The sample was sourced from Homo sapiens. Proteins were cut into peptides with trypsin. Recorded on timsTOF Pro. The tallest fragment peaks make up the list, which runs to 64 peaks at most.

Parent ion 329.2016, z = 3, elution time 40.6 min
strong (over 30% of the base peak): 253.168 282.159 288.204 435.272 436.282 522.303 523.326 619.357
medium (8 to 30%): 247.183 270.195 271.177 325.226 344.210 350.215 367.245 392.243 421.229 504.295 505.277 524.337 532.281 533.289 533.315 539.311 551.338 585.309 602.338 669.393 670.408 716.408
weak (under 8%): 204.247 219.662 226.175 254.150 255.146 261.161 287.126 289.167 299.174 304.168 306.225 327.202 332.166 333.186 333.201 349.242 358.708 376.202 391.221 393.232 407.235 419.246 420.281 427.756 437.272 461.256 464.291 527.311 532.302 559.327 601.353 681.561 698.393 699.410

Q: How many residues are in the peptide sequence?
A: 8 amino acid residues.

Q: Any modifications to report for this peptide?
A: Modifications to report: none.

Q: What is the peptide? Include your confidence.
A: LRPPSFLR (prob. 98%)

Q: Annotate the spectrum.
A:
253.168: b2-NH3
261.161: internal FL
270.195: b2
271.177: y2-NH3
288.204: y2
350.215: b3-NH3
358.708: y6++
367.245: b3
427.756: y7-H2O++
435.272: y3
464.291: b4
504.295: y4-H2O
505.277: y4-NH3
522.303: y4
533.315: b5-H2O
551.338: b5
601.353: y5-H2O
602.338: y5-NH3
619.357: y5
670.408: a6
698.393: b6
716.408: y6

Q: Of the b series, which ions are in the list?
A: b2, b3, b4, b5 and b6.